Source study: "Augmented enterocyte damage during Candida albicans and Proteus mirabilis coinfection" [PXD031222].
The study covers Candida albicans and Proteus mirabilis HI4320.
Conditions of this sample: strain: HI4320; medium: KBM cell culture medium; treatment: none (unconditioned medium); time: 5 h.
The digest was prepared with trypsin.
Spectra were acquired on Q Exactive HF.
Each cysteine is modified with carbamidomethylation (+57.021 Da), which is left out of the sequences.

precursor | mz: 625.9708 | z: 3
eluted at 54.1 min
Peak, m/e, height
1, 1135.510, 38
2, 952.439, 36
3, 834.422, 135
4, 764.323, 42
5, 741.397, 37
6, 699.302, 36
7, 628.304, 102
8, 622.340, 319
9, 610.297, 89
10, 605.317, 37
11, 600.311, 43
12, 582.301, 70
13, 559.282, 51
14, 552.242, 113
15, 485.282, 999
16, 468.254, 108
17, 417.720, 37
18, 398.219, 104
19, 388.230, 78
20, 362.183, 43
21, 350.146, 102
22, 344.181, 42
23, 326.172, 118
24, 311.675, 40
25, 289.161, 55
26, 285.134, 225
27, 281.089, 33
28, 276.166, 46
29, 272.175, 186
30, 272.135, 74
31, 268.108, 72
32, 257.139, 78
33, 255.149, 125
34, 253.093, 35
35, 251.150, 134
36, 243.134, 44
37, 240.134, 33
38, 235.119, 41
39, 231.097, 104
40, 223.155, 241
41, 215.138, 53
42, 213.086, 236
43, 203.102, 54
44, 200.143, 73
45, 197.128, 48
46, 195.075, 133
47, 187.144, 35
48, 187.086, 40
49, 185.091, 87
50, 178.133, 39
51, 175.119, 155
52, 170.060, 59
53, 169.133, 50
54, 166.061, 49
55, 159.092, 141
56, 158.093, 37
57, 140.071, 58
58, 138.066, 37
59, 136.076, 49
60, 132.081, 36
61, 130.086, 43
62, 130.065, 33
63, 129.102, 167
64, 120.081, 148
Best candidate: ETIFHIEGDPDHPVNR
Posterior probability: 0.99
Chemical formula: C82H122N24O27; Precursor error: -0.3 ppm; Matched intensity: 68%; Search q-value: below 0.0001; From protein: Formate dehydrogenase-O, major subunit (fdoG, B4F0S4); Position in protein: 73-88; Taxon: Proteus mirabilis; Precursor neutral mass: 1874.891 Da; Stretches of unproven order: E1-T2, F4-H5, E7-D9, P10-D11
Assigned peaks: 485.282 y4, 622.340 y5, 223.155 internal HI-28, 213.086 b2-18, 285.134 internal FH, 175.119 y1, 120.081 imm(F), 834.422 y7, 251.150 internal HI, 326.172 b3-18, 468.254 y4-17, 231.097 b2, 398.219 internal IFH, 628.304 b5, 350.146 internal PDH, 610.297 b5-18, 388.230 y3, 257.139 internal FH-28, 272.135 y2-17, 289.161 y2, 203.102 a2, 215.138 internal TI, 169.133 internal PV-28, 197.128 internal PV, 243.134 internal IE, 600.311 a5, 344.181 b3, 235.119 internal HP, 311.675 y5^2+, 1135.510 y10, 741.397 b6, 158.093 y1-17, 605.317 y5-17, 253.093 internal DH, 187.144 internal TI-28